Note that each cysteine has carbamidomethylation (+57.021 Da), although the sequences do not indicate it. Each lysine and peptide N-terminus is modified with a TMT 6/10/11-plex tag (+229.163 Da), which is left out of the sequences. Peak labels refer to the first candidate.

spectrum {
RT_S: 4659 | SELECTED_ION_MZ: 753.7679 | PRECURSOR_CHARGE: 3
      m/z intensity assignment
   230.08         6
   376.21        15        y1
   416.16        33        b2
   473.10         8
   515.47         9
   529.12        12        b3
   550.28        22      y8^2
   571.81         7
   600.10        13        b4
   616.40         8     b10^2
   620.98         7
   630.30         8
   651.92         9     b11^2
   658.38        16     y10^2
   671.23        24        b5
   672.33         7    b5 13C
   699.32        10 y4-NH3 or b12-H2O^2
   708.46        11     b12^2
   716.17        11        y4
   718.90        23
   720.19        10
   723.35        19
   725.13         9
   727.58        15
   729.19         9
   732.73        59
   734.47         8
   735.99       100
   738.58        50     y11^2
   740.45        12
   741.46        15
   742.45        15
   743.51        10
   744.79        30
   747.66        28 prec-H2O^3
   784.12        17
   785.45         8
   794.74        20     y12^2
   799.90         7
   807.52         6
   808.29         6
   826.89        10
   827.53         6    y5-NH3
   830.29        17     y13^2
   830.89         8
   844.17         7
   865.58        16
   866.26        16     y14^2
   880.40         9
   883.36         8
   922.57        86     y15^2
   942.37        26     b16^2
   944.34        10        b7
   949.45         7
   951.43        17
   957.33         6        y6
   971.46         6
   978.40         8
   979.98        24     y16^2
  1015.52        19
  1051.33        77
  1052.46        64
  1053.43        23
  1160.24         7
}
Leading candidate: ADLAALCSEAALQAIRK [99%]
Mods: only the fixed ones
Molecular formula: C92[13C]8H173N25[15N]2O29S
Theoretical neutral mass: 2258.2822 Da
Share of listed intensity explained: 40%
Bonds covered: 13 of 16
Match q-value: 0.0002
Measured neutral mass: 2258.282 Da
Termini: one end was not made by the enzyme

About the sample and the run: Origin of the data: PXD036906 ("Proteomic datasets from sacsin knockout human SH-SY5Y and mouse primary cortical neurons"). The sample material stems from Mus musculus. The digesting enzyme was trypsin. For these spectra the fragmentation method was CID. The fragment scans are low resolution (about ±0.5 m/z).